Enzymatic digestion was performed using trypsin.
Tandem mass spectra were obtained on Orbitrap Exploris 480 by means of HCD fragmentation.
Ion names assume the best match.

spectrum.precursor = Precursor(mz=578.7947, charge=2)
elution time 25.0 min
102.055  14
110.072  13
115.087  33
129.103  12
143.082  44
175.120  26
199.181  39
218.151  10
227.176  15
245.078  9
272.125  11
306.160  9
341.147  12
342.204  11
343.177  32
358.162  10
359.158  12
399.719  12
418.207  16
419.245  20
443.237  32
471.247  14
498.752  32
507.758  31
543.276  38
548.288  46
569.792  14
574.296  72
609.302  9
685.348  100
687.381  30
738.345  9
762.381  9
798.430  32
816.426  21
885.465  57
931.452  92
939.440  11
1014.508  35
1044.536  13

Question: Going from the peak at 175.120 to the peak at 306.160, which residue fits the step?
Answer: Taking the difference yields 131.040, in agreement with methionine (M), residue mass 131.040.

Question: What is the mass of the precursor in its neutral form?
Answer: 1155.575 Da [(m/z − 1.00728) × 2].

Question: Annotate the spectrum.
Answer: y1 at 175.120, y2 at 306.160, y3 at 419.245, y4 at 548.288, y7 at 885.465, y7(2+) at 443.237, b3 at 272.125, b6 at 609.302, b7 at 738.345, prec-H2O(2+) at 569.792, internal VEI at 342.204, Imm-E at 102.055, Imm-H at 110.072

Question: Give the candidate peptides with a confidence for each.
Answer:
1. VDGHTVEIMR (near certain, 98%)

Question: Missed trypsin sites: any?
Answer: No site was missed.

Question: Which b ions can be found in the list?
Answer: b3, b6 and b7.